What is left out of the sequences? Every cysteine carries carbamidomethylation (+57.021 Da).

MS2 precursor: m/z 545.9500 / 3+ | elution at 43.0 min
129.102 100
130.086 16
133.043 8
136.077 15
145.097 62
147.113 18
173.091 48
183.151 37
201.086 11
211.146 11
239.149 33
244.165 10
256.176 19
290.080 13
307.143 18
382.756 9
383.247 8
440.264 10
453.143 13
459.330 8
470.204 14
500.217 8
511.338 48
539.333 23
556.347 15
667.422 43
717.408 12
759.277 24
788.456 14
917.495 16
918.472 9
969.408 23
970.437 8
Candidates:
1. VRPSVKPICEYCK, probability 99%
Modified residues: only the fixed ones | Precursor error: +0.6 ppm | Intensity explained: 53% | Bond coverage: 8 of 12 | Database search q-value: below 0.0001 | Protein match: Large ribosomal subunit protein bL36 (rpmJ, P0A495) | Position in protein: 3-15 | Observed mass: 1634.828 Da | Order not shown by the fragments: V1-R2, P3-S4, P7-I8, C9-E10
Peaks accounted for: 129.102 (y1-H2O), 130.086 (y1-NH3), 133.043 (immonium C(cam)), 136.077 (immonium Y), 147.113 (y1), 239.149 (b2-NH3), 256.176 (b2), 307.143 (y2), 440.264 (b4), 453.143 (int. CEY), 470.204 (y3), 500.217 (int. PICE), 539.333 (b5), 667.422 (b6), 759.277 (y5), 969.408 (y7)

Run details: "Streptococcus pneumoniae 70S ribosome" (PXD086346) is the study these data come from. The analysed material came from Streptococcus pneumoniae TIGR4. Sample details: strain: TIGR4; material: purified 70S ribosome; extract: in-gel trypsin digest, three gel slices. Digestion protease: trypsin. MS instrument: Q Exactive HF.